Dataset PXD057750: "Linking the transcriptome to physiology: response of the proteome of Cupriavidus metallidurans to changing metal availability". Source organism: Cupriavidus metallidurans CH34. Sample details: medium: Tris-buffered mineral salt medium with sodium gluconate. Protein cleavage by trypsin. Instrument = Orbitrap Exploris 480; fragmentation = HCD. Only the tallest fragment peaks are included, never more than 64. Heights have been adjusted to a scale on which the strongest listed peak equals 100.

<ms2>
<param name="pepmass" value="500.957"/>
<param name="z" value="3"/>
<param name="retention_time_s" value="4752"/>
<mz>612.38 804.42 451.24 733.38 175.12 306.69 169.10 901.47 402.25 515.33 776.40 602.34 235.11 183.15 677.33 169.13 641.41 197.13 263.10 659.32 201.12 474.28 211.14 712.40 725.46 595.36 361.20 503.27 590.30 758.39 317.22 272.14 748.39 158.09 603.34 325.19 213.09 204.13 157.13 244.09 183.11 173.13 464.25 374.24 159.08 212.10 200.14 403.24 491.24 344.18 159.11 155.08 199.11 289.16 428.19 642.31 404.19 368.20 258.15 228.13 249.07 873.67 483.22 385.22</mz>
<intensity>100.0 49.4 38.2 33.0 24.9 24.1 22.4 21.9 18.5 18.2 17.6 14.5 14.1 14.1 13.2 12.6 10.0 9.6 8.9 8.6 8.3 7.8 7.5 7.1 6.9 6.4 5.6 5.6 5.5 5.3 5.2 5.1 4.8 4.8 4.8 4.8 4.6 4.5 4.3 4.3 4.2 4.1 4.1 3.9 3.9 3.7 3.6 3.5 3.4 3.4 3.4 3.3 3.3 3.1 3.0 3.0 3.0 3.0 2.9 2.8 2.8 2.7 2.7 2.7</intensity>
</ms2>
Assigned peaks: 158.09 (y1-NH3), 175.12 (y1), 183.15 (internal-LP-CO), 200.14 (internal-LN-CO), 211.14 (internal-LP), 228.13 (internal-LN), 272.14 (y2-NH3), 289.16 (y2), 306.69 (y5^2), 385.22 (y3-NH3), 402.25 (y3), 404.19 (b3), 515.33 (y4), 590.30 (b5), 595.36 (y5-NH3), 612.38 (y5), 659.32 (b6-H2O), 677.33 (b6), 712.40 (b7-CH4SO), 725.46 (y6), 758.39 (b7-H2O), 776.40 (b7)
Candidate: KQM[Oxidation]VSSVLPLLNR
P(correct): 99%
Modified residues: oxidation on M3; Elemental formula: C65H117N19O19S; Cleavages seen: 9 of 12; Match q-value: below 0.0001; From protein: Prolyl 4-hydroxylase alpha subunit Fe(2+) 2OG dioxygenase domain-containing protein (Rmet_2547, Q1LKA2); Protein positions: 182-194; Taxon: Cupriavidus metallidurans; Precursor neutral mass: 1499.849 Da; Stretches of unproven order: K1-M3, V4-S5
Probably mixed in: VPAMQLWR (2+), giving 197.13 (b2), 361.20 (y2), 474.28 (y3), 602.34 (y4), 733.38 (y5), 804.42 (y6), 901.47 (y7)